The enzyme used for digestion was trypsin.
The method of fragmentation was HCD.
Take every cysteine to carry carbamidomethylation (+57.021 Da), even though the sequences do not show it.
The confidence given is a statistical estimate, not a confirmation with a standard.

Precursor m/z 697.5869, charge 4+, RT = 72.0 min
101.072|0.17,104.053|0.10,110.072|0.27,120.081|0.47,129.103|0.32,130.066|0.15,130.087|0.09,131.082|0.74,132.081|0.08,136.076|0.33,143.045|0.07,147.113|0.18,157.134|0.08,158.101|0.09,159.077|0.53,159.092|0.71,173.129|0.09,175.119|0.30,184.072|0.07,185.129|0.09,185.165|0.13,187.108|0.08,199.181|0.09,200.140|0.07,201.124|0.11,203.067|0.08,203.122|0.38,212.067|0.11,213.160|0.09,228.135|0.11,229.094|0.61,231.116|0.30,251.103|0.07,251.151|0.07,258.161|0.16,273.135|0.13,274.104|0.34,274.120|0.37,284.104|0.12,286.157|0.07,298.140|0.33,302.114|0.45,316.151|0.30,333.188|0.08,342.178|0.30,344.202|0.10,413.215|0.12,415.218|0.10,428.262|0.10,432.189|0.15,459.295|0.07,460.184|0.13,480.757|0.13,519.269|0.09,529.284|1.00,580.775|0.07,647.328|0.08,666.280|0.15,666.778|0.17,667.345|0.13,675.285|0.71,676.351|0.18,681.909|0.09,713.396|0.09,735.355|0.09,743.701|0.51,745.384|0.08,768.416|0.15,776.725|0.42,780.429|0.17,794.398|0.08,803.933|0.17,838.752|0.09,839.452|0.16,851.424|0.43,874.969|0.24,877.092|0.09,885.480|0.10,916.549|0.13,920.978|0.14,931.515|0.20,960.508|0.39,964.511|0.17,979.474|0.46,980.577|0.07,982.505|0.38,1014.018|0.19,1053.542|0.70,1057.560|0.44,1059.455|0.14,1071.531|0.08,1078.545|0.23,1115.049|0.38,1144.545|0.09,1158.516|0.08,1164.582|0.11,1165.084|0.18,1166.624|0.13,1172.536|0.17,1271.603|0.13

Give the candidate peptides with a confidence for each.
SADWVSDWSSRPENIPPKEFHFR (0.99)

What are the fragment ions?
* 110.072 = imm. H
* 120.081 = imm. F
* 131.082 = a2
* 159.077 = b2
* 159.092 = imm. W
* 175.119 = y1
* 274.104 = b3
* 432.189 = a4
* 460.184 = b4
* 480.757 = y7^2
* 529.284 = y8^2
* 676.351 = y16^3
* 735.355 = y5
* 743.701 = y18^3
* 776.725 = y19^3
* 838.752 = y20^3
* 877.092 = y21^3
* 920.978 = y15^2
* 960.508 = y7
* 1014.018 = y16^2
* 1057.560 = y8
* 1071.531 = y17^2
* 1115.049 = y18^2
* 1164.582 = y19^2
* 1165.084 = y19^2 isotope

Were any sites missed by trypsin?
After K18; 1 in total.